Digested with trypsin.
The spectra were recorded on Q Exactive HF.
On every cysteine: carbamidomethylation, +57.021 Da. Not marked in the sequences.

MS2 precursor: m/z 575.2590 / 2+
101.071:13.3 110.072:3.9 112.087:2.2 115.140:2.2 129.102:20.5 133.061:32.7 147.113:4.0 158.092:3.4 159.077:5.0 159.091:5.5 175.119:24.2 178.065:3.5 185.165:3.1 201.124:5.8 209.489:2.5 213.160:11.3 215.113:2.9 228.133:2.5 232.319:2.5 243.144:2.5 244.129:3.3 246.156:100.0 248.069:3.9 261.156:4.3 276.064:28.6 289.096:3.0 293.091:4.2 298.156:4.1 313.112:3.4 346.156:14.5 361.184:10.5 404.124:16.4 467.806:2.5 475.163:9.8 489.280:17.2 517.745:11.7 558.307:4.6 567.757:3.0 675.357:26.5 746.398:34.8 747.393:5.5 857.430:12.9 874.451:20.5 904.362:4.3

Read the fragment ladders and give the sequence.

The precursor ion at m/z 575.2590 carries charge 2+, so its neutral mass is 1148.503 Da.

From the C-terminus, the y series, with water plus one proton (19.018) as its origin:
y1 175.119: +156.101 = R
y2 246.156: +71.037 = A
y3 361.184: +115.028 = D
y4 489.280: +128.096 = K
y5 675.357: +186.077 = W
y6 746.398: +71.041 = A
y7 874.451: +128.053 = Q
Spacing between the final y ion and MH+: 275.06 = possibly C(+57.02) + D

b series from the N-terminal end, starting value H+ (1.007):
b2 276.064: +275.057 = possibly C(+57.02) + D
b3 404.124: +128.060 = Q
b4 475.163: +71.039 = A
b(n) 904.362: +429.199 = a stretch of undetermined residues
From the last b ion to the whole peptide (MH+, less water): 227.14 = possibly A + R, or L/I + N, or Q + V

These singly charged ions give only part of the sequence: <gap 275.057>QAWKDAR.

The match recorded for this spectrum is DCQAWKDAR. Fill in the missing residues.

Gap 275.057 -> DC(cam) (275.058)
The whole peptide comes to 1148.503 Da, against 1148.503 measured.

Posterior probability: 99%
Peak assignments:
246.156: y2+
746.398: y6+
276.064: b2+
675.357: y5+
175.119: y1+
874.451: y7+
489.280: y4+
404.124: b3+
101.071: imm. Q
857.430: y7-NH3+
517.745: y8++
361.184: y3+
475.163: b4+
159.091: imm. W
904.362: b7+
248.069: a2+
158.092: y1-NH3+
244.129: int KD
289.096: int CQ
112.087: imm. R-NH3